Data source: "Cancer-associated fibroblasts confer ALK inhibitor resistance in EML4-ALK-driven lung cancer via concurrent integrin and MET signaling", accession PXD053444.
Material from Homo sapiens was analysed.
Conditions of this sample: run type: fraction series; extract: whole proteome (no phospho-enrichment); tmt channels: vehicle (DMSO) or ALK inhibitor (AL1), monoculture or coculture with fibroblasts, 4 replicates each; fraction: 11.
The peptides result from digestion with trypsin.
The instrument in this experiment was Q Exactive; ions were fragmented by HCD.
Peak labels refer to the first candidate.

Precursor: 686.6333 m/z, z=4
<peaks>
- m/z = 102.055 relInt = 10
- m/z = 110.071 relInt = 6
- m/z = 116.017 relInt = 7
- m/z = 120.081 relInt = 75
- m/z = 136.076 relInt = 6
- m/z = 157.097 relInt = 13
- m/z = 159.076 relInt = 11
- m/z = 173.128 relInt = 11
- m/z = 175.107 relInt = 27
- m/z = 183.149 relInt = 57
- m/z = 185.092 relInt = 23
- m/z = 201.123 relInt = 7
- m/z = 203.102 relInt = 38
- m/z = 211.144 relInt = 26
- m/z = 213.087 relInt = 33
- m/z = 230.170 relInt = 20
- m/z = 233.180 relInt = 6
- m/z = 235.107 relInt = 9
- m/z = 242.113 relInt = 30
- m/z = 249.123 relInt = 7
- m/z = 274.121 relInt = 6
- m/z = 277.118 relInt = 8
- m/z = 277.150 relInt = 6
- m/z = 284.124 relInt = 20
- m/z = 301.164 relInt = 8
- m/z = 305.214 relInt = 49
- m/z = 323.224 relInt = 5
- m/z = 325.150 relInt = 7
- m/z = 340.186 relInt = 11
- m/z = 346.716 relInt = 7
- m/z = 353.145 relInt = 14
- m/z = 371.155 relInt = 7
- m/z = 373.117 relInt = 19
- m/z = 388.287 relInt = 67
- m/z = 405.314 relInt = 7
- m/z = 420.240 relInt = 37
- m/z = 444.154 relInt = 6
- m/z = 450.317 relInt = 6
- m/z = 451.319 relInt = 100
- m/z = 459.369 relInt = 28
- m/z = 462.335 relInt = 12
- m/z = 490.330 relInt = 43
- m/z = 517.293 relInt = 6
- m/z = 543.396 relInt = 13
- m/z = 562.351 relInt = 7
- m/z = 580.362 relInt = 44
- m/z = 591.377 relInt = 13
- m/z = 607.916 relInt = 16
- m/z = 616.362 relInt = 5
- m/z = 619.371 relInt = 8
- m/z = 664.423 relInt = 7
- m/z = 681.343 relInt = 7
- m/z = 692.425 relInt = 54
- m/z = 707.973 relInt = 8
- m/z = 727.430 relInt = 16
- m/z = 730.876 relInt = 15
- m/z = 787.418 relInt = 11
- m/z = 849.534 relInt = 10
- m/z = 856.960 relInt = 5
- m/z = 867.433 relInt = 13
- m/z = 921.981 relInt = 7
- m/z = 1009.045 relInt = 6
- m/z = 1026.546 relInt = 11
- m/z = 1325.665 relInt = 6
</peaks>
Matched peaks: 451.319 y1; 580.362 y2; 727.430 y3; 856.960 y13++; 1026.546 y16++; 203.102 b2; 692.425 b4; 346.716 b4++; 1009.045 b17++; 562.351 y2-H2O; 185.092 b2-H2O; 242.113 b3-H2O; 175.107 a2; 340.186 int PIE; 591.377 int TGK[TMTpro]; 102.055 E immonium; 120.081 F immonium; 305.214 intact tag
Call: TTGK[TMTpro]PIEASIRGELSGDFEK[TMTpro]
P(correct): 0.90
Precursor error: -0.3 ppm
Cleavages seen: 6 of 19
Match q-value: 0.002
Protein's organism: Homo sapiens
Stretches of unproven order: G3-K4, P5-E7, A8-D17